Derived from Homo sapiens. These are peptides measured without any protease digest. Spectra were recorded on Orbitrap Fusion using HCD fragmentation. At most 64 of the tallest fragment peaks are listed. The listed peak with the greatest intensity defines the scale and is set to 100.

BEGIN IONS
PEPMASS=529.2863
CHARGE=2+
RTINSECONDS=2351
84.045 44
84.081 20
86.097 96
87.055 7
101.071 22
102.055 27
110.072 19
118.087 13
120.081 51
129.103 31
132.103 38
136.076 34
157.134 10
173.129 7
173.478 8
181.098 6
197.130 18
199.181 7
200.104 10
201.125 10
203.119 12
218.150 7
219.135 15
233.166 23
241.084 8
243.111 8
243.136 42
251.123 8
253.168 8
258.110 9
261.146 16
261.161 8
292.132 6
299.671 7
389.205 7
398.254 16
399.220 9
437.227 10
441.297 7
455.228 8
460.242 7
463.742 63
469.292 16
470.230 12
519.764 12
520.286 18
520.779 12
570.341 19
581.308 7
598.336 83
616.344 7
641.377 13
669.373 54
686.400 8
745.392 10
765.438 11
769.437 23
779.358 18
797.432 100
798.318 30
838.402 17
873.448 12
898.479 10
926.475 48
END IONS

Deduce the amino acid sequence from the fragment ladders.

The neutral mass calculated from the precursor m/z 529.2863 and charge 2+ is 1056.558 Da.

Take water plus a proton (19.018) as the start and read the y series from the C-terminus:
y1 132.103: +113.085 = L/I
y2 261.146: +129.043 = E
y3 389.205: +128.059 = Q
y4 460.242: +71.037 = A
MH+ exceeds the last y ion by 597.32, corresponding to a stretch of undetermined residues

b series, reading in from the N-terminus, initial value a proton (1.007):
b 398.254: +397.247 = a stretch of undetermined residues
b 469.292: +71.038 = A
b 598.336: +129.044 = E
b 669.373: +71.037 = A
b 797.432: +128.059 = Q
b 926.475: +129.043 = E
From: last b ion; to: whole peptide (MH+ - H2O); difference: 113.08 = L/I

These steps get as far as (397.247 Da)AEAQEL, leaving the gaps open. I and L are not distinguished.

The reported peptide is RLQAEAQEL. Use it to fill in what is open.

Gap 397.247 -> RLQ (397.244)
Total: 1056.556 Da calculated, 1056.558 Da from the precursor.

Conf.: 0.99
Assigned peaks: 132.103 (y1), 261.146 (y2), 389.205 (y3), 460.242 (y4), 398.254 (b3), 469.292 (b4), 598.336 (b5), 299.671 (b5++), 669.373 (b6), 797.432 (b7), 399.220 (b7++), 926.475 (b8), 463.742 (b8++), 243.136 (y2-H2O), 253.168 (b2-NH3), 581.308 (b5-NH3), 455.228 (b8-NH3++), 441.297 (a4), 570.341 (a5), 641.377 (a6), 769.437 (a7), 898.479 (a8), 520.286 (prec-H2O++), 520.779 (prec-NH3++), 200.104 (int QA), 258.110 (int QE), 84.045 (imm E-H2O), 86.097 (imm L/I), 101.071 (imm Q), 102.055 (imm E)